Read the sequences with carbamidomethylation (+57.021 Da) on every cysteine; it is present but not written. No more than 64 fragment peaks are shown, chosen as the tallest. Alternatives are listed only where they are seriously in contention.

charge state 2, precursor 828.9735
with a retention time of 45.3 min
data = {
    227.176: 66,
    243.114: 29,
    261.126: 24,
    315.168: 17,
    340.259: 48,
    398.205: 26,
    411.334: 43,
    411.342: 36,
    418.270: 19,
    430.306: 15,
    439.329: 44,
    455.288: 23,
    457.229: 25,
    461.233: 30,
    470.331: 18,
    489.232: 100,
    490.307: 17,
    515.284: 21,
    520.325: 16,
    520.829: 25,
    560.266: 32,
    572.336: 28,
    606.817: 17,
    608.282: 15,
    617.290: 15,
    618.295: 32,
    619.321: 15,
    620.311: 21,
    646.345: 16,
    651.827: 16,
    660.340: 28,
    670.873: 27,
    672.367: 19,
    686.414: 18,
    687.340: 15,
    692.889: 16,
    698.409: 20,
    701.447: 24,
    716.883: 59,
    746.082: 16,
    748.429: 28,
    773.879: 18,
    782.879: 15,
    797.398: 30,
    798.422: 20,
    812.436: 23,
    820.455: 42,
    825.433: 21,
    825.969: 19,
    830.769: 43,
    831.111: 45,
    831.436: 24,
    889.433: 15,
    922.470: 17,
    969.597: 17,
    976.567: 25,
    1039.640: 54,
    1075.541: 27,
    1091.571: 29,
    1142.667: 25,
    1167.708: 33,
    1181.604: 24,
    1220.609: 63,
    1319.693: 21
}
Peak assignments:
  470.331 y4
  1142.667 y9
  515.284 b5
  798.422 b7 +PW
  670.873 y11-NH3²⁺
  820.455 precursor-NH3²⁺
Ranked matches:
1. VTVNTPWELFPLIK | about even
Observed mass: 1655.932 Da
Probable co-eluting peptide: ILLVEDDLNFGAVLK/2 at m/z 829.97, with b2 227.176, b3 340.259, b4 439.329, y10 1091.571, y11 1220.609, y12 1319.693

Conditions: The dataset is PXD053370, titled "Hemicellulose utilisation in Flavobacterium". Taxonomy: Flavobacterium sp. F52. The sample: strain: DSM2064 (UW101); material: whole cells; medium: minimal A medium with xyloglucan. Protease for the digest: trypsin. Which instrument? Orbitrap Fusion.